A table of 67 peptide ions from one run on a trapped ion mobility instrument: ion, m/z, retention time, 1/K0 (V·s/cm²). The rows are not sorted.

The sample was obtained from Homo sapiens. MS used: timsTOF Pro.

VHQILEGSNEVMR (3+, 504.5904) RT 36.6 min; 1/K0 = 0.810
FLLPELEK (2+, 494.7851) RT 66.9 min; 1/K0 = 0.847
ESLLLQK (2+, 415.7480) RT 36.0 min; 1/K0 = 0.776
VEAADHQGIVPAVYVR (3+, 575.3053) RT 49.4 min; 1/K0 = 0.888
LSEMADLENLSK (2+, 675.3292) RT 57.3 min; 1/K0 = 0.965
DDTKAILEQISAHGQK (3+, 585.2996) RT 36.0 min; 1/K0 = 0.836
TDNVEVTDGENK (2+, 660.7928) RT 22.0 min; 1/K0 = 0.922
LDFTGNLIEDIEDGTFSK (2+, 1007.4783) RT 102.5 min; 1/K0 = 1.167
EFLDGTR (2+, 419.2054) RT 31.8 min; 1/K0 = 0.773
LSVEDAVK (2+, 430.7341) RT 36.8 min; 1/K0 = 0.800
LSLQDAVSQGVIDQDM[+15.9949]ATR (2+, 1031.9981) RT 66.2 min; 1/K0 = 1.192
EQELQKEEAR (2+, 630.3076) RT 12.9 min; 1/K0 = 0.952
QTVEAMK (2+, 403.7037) RT 13.6 min; 1/K0 = 0.791
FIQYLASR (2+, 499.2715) RT 45.4 min; 1/K0 = 0.862
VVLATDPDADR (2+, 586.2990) RT 34.8 min; 1/K0 = 0.892
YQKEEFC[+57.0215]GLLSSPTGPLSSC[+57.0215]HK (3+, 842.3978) RT 56.7 min; 1/K0 = 1.017
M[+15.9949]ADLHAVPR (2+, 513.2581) RT 22.6 min; 1/K0 = 0.859
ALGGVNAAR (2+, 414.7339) RT 20.2 min; 1/K0 = 0.777
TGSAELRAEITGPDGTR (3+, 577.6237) RT 32.9 min; 1/K0 = 0.847
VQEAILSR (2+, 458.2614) RT 35.4 min; 1/K0 = 0.794
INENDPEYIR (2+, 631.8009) RT 34.4 min; 1/K0 = 0.918
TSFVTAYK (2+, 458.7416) RT 34.3 min; 1/K0 = 0.807
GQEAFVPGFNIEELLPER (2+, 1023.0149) RT 99.8 min; 1/K0 = 1.172
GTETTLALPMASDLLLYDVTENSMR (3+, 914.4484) RT 105.9 min; 1/K0 = 1.097
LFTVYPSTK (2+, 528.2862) RT 48.1 min; 1/K0 = 0.871
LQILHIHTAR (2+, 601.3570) RT 33.8 min; 1/K0 = 0.944
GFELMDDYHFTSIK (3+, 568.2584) RT 71.2 min; 1/K0 = 0.868
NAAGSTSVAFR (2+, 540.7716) RT 28.5 min; 1/K0 = 0.855
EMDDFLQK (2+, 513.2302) RT 46.0 min; 1/K0 = 0.855
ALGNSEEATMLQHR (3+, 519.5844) RT 35.4 min; 1/K0 = 0.823
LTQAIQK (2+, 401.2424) RT 15.8 min; 1/K0 = 0.759
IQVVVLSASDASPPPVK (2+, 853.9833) RT 62.9 min; 1/K0 = 1.112
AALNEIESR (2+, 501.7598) RT 30.9 min; 1/K0 = 0.845
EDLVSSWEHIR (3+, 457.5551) RT 58.7 min; 1/K0 = 0.784
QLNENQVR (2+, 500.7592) RT 16.9 min; 1/K0 = 0.835
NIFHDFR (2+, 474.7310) RT 38.8 min; 1/K0 = 0.823
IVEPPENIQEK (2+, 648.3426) RT 37.1 min; 1/K0 = 0.946
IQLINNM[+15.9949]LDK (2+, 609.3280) RT 47.3 min; 1/K0 = 0.946
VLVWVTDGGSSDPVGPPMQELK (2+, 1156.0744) RT 81.2 min; 1/K0 = 1.254
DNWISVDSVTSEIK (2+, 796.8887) RT 75.8 min; 1/K0 = 1.040
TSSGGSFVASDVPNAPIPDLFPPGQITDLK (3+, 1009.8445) RT 98.4 min; 1/K0 = 1.084
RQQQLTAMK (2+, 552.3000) RT 12.6 min; 1/K0 = 0.878
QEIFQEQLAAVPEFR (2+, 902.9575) RT 77.9 min; 1/K0 = 1.092
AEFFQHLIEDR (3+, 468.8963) RT 60.0 min; 1/K0 = 0.806
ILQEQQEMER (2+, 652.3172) RT 29.9 min; 1/K0 = 0.926
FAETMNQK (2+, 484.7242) RT 21.1 min; 1/K0 = 0.812
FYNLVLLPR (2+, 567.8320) RT 76.4 min; 1/K0 = 0.886
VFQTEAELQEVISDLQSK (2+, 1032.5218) RT 93.8 min; 1/K0 = 1.169
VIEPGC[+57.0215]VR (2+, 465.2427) RT 27.3 min; 1/K0 = 0.814
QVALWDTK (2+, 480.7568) RT 43.9 min; 1/K0 = 0.818
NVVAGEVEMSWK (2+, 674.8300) RT 55.5 min; 1/K0 = 0.957
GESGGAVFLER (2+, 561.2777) RT 40.8 min; 1/K0 = 0.872
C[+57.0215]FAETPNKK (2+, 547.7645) RT 14.2 min; 1/K0 = 0.863
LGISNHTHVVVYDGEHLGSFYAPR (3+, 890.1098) RT 56.6 min; 1/K0 = 1.028
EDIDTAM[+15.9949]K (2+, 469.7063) RT 16.1 min; 1/K0 = 0.797
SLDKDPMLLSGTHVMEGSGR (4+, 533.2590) RT 51.1 min; 1/K0 = 0.854
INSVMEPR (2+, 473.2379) RT 27.6 min; 1/K0 = 0.812
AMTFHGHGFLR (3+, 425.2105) RT 34.7 min; 1/K0 = 0.778
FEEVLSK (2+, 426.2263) RT 32.9 min; 1/K0 = 0.806
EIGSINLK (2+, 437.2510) RT 39.7 min; 1/K0 = 0.791
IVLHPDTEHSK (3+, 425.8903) RT 17.7 min; 1/K0 = 0.775
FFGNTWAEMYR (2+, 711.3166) RT 69.8 min; 1/K0 = 0.987
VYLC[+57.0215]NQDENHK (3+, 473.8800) RT 17.9 min; 1/K0 = 0.773
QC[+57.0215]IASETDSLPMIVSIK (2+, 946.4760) RT 77.5 min; 1/K0 = 1.154
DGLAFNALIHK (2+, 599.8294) RT 59.9 min; 1/K0 = 0.926
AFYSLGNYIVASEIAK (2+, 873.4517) RT 82.1 min; 1/K0 = 1.115
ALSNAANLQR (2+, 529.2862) RT 26.3 min; 1/K0 = 0.845